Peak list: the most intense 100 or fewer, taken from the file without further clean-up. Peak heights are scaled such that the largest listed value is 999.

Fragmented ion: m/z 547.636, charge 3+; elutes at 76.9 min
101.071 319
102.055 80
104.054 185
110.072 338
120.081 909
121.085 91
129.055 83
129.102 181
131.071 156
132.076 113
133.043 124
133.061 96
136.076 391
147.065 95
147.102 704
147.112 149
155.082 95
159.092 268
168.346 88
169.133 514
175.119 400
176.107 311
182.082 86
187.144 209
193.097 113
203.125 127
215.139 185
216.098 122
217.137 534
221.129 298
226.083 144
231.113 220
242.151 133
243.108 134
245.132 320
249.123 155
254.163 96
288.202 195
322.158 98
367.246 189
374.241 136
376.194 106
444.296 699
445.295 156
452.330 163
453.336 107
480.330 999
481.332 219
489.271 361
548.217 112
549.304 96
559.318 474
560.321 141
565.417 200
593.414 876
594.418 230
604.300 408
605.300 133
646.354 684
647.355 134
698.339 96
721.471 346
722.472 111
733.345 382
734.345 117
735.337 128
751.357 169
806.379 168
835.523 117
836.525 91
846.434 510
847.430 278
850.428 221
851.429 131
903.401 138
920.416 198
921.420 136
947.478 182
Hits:
1) RPLLLQNC[Carbamidomethyl]SDGVLR - almost certain
Formula: C69H121N23O21S
Monoisotopic mass: 1639.8828 Da
Share of listed intensity explained: 41%
Backbone bonds with an ion: 11 of 13
Measured neutral mass: 1639.886 Da
Residues whose order the peaks leave open: R1-P2, G11-V12
Annotation: 101.071 -> imm. Q, 133.043 -> imm. C(cam), 175.119 -> y1+, 254.163 -> b2+, 288.202 -> y2+, 367.246 -> b3+, 444.296 -> y4+, 445.295 -> y4+ M+1, 480.330 -> b4+, 481.332 -> b4+ M+1, 489.271 -> b8-H2O++, 559.318 -> y5+, 560.321 -> y5+ M+1, 565.417 -> a5+, 593.414 -> b5+, 594.418 -> b5+ M+1, 646.354 -> y6+, 647.355 -> y6+ M+1, 721.471 -> b6+, 722.472 -> b6+ M+1, 806.379 -> y7+, 835.523 -> b7+, 836.525 -> b7+ M+1, 903.401 -> y8-NH3+, 920.416 -> y8+, 921.420 -> y8+ M+1

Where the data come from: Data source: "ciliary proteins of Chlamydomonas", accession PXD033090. Taxonomy: Chlamydomonas reinhardtii. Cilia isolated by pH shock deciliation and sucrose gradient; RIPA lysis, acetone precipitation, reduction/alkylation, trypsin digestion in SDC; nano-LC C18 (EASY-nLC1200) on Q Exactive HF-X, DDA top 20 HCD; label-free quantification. Conditions of this sample: strain: 21gr (CC-1690, mt+); genotype: wild type; material: cilia. Digestion was done with trypsin. Fragmentation by HCD.